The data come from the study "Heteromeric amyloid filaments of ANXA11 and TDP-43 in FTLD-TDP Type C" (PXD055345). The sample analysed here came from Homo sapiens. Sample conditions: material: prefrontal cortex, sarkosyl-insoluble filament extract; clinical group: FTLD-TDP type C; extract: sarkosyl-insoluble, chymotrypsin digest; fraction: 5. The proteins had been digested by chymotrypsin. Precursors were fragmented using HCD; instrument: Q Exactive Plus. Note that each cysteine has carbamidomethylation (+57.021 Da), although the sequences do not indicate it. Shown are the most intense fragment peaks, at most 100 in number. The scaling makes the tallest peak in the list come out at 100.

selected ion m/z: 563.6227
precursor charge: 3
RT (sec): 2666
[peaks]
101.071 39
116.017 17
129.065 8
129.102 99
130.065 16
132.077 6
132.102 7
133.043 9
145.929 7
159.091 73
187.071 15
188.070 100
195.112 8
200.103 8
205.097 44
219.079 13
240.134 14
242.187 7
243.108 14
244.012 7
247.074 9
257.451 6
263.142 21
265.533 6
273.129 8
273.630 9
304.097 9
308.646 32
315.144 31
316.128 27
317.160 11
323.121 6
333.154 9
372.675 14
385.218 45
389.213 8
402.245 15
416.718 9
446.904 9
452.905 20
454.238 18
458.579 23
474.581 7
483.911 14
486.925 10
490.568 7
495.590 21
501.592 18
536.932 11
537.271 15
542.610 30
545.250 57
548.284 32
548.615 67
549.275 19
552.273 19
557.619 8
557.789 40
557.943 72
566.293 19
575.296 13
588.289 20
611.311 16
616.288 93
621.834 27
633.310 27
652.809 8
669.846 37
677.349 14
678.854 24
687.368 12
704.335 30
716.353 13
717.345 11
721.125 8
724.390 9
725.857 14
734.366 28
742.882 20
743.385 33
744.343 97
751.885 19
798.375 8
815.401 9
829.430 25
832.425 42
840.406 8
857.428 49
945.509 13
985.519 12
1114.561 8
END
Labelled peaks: Imm-Q 101.07; Imm-C(cam) 133.04; Imm-W 159.09; internal AQ 200.10; y1 205.10; internal LK 242.19; internal NQ 243.11; b4 2+ 273.13; b5 2+ 308.65; y2-H2O 315.14; y2-NH3 316.13; y2 333.15; b6 2+ 372.68; b3 385.22; y6 2+ 416.72; b4 545.25; b9-NH3 2+ 549.28; precursor-H2O 3+ 557.62; b9 2+ 557.79; precursor-NH3 3+ 557.94; y4 575.30; a5 588.29; b5 616.29; b10 2+ 621.83; b11-H2O 2+ 669.85; b11 2+ 678.85; y5 704.34; a6 716.35; b12-NH3 2+ 734.37; b12 2+ 742.88; b12 2+ M+1 743.39; b6 744.34; y6-NH3 815.40; a7 829.43; y6 832.43; b7-NH3 840.41; b7 857.43; y7 945.51; b8 985.52; b9 1114.56
Hits: {"RLDCAQLKEKNQW": "99%"}
Modifications: only the fixed ones
Intensity explained: 56%
Bond coverage: 10 of 12
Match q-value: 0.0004
Protein's organism: Homo sapiens
Neutral mass: 1687.846 Da